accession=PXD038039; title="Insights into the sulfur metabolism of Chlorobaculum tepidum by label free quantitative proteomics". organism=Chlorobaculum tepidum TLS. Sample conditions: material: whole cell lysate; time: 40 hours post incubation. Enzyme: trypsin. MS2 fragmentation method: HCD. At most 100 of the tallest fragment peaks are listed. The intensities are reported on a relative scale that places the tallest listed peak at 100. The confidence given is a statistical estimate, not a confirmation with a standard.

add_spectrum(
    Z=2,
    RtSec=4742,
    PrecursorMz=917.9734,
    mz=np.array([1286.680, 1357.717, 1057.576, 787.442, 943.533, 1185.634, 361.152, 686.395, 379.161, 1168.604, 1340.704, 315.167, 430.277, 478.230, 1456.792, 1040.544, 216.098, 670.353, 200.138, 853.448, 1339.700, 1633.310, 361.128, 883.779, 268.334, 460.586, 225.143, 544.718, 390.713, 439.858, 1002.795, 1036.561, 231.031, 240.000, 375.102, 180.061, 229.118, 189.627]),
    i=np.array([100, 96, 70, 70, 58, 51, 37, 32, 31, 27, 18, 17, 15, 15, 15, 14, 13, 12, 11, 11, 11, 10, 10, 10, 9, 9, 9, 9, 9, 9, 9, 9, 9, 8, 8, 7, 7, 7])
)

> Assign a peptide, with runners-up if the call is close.
YSQVATQNGVTGAQAALR [near certain, 99%]

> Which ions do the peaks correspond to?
{"216.098": "internal SQ", "315.167": "internal SQV", "361.152": "b(3)-H2O", "379.161": "b(3)", "430.277": "y(4)", "478.230": "b(4)", "670.353": "y(14)-H2O 2+", "686.395": "y(7)", "787.442": "y(8)", "943.533": "y(10)", "1040.544": "y(11)-NH3", "1057.576": "y(11)", "1168.604": "y(12)-NH3", "1185.634": "y(12)", "1286.680": "y(13)", "1339.700": "y(14)-H2O", "1340.704": "y(14)-NH3", "1357.717": "y(14)", "1456.792": "y(15)"}

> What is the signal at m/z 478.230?
Ion: b(4). m/z: 478.230. Corresponds to the first 4 residues (YSQV), charge 1+.

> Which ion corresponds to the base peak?
m/z 1286.680 = y(13); the last 13 residues (TQNGVTGAQAALR), charge 1+.